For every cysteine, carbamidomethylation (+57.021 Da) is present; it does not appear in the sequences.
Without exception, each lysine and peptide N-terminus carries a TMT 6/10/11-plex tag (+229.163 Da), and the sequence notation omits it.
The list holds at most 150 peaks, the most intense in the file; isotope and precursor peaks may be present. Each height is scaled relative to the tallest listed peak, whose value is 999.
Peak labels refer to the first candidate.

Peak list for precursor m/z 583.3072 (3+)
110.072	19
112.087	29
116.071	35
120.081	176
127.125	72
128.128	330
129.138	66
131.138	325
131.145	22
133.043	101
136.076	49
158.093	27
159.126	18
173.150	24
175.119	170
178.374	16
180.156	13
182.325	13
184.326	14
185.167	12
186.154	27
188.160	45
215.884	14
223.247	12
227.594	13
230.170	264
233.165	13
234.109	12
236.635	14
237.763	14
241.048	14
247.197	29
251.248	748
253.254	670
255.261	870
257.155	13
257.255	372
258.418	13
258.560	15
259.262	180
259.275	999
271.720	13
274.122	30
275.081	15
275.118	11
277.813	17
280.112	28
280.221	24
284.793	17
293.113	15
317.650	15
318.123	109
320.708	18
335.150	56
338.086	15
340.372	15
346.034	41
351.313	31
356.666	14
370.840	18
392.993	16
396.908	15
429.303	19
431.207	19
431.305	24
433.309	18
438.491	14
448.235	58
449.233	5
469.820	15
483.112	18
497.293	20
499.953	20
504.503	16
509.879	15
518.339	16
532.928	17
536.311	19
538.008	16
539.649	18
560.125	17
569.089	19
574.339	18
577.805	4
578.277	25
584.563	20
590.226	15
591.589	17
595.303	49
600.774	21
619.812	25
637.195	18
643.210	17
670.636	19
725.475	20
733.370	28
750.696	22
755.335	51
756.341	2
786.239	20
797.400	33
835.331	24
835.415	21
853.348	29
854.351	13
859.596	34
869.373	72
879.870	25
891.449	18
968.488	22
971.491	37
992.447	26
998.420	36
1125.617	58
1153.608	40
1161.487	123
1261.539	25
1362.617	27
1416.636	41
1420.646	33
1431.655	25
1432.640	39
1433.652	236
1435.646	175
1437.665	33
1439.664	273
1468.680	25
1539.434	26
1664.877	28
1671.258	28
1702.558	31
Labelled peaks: 175.119 y1, 335.150 y2, 448.235 y3, 595.303 y4, 755.335 y5, 869.373 y6, 998.420 y7, 1161.487 y8, 497.293 b4++, 1153.608 b5, 158.093 y1-NH3, 318.123 y2-NH3, 431.207 y3-NH3, 578.277 y4-NH3, 1125.617 a5, 112.087 imm. R-NH3, 120.081 imm. F, 133.043 imm. C(cam), 136.076 imm. Y, 230.170 intact tag, 127.125 tag reporter, 128.128 tag reporter, 129.138 tag reporter, 131.138 tag reporter, 131.145 tag reporter, 756.341 y5 isotope
Candidate sequences:
1) KYENCFLCR - 90%
Modified residues: only the fixed ones; Theoretical neutral mass: 1746.8951 Da; Explained intensity: 27%; Species: Mytilus galloprovincialis; Precursor neutral mass: 1746.900 Da

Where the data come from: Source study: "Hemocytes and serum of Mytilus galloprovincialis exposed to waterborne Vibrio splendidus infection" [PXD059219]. This sample is of Mytilus galloprovincialis origin. The sample: run type: fraction series; material: hemocytes; tmt mix: 5 control and 5 Vibrio splendidus infected pools; fraction: high pH fraction 6. Proteolysis was carried out with trypsin. The experiment used LTQ Orbitrap Elite as its mass spectrometer.